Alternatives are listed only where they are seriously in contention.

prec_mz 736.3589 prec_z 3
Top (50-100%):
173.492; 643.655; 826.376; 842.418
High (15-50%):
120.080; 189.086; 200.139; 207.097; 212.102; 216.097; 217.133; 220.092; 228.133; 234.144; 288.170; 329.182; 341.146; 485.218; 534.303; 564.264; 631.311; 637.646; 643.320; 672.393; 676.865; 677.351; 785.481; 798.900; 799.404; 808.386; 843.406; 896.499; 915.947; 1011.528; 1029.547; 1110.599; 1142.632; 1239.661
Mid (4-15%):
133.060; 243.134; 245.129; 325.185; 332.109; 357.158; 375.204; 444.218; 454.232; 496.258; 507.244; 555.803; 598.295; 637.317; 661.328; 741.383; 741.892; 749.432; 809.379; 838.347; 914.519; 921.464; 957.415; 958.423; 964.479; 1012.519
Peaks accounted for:
534.303  y4
749.432  y6
896.499  y7
1011.528  y8
1110.599  y9
555.803  y9++
676.865  y11++
741.383  y12++
798.900  y13++
842.418  y14++
915.947  y15++
964.479  y16++
643.320  y16+++
332.109  internal-SDE
120.080  immonium F
643.655  y16+++ isotope
741.892  y12++ isotope
799.404  y13++ isotope
Call: [Gln->pyro-Glu]-QPAPFSDEIEVDFSKPYVR (99%)
Theoretical neutral mass: 2206.0582 Da
Intensity explained: 31%
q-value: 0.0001
Species: Mus musculus
Precursor neutral mass: 2206.055 Da
Order not fixed by the main ion series: Q1-A3, I9-E10, S14-K15, P16-R19

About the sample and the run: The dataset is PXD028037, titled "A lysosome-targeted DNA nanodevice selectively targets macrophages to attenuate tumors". The sample comes from Mus musculus. The protein sample was treated with trypsin for digestion. Fragmentation was carried out by HCD, with Orbitrap Fusion Lumos as the instrument.